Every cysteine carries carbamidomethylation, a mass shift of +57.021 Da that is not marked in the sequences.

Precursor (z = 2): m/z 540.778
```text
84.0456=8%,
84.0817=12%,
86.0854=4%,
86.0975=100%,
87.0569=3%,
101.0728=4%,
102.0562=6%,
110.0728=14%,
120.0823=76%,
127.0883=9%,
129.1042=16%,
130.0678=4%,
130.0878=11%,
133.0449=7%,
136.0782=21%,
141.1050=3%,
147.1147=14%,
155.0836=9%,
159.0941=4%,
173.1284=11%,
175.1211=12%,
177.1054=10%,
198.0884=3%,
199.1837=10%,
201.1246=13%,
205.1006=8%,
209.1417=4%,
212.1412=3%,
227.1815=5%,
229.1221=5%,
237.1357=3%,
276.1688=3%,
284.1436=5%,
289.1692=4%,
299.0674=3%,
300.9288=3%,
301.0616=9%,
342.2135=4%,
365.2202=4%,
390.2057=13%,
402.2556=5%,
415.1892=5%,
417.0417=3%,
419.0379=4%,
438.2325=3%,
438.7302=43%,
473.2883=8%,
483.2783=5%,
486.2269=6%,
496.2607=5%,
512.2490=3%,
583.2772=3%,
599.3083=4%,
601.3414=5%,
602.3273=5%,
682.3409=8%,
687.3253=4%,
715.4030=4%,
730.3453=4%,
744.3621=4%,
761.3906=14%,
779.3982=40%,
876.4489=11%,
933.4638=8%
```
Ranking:
* FGPPWMAFK (99%)
Modified residues: none | Molecular formula: C55H73N11O10S | Theoretical neutral mass: 1079.5263 Da | Intensity explained: 45% | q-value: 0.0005 | Organism: Homo sapiens | Precursor neutral mass: 1079.541 Da | Peptide ends: one end was not made by the enzyme | Residues whose order the peaks leave open: A7-F8
Matched peaks: y1 = 147.1147; y3 = 365.2202; y4 = 496.2607; y5 = 682.3409; y6 = 779.3982; y6++ = 390.2057; y7 = 876.4489; y7++ = 438.7302; y8 = 933.4638; b2 = 205.1006; y1-H2O = 129.1042; y1-NH3 = 130.0878; b3-H2O = 284.1436; a2 = 177.1054; internal PPWMA = 583.2772; internal PPWMAF = 730.3453; imm K-NH3 = 84.0817; imm F = 120.0823; imm W = 159.0941

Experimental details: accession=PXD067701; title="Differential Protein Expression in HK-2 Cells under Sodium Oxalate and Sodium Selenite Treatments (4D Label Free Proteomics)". The material is from Homo sapiens. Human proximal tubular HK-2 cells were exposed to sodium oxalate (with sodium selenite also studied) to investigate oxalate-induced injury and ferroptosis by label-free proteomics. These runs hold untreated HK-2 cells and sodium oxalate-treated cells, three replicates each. The sample: strain: HK-2; material: cells. Proteins were proteolysed with trypsin. Note that the data were acquired on Q Exactive with HCD fragmentation.